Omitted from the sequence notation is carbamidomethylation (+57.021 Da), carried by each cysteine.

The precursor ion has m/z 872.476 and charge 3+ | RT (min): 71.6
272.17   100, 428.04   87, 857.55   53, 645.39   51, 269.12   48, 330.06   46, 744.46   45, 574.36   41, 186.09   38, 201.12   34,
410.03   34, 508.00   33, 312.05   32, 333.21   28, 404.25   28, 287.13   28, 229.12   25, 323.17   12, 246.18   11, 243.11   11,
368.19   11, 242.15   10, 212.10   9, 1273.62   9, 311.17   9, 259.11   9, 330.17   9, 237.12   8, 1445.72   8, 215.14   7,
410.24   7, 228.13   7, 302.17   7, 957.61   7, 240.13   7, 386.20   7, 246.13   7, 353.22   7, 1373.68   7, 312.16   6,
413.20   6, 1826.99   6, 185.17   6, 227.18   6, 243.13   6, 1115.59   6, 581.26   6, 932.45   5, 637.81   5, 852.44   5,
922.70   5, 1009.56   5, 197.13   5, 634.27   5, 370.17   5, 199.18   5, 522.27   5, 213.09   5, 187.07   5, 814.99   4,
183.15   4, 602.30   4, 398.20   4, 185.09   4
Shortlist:
  GQTVTLESGDRELCLVLVAGLASVK (90%)
Formula: C112H195N31O38S; Matched intensity: 42%; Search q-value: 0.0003; Observed mass: 2614.406 Da
Assigned peaks: [(857.55, "y9"), (645.39, "y7"), (269.12, "b3-18"), (744.46, "y8"), (574.36, "y6"), (186.09, "b2"), (333.21, "y3"), (404.25, "y4"), (287.13, "b3"), (246.18, "y2"), (368.19, "b4-18"), (242.15, "int AGL"), (1273.62, "b12"), (330.17, "int LES"), (228.13, "int VAG"), (302.17, "int TVT"), (386.20, "b4"), (312.16, "int LES-18"), (1115.59, "y21^2+")]

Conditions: The protease used was trypsin.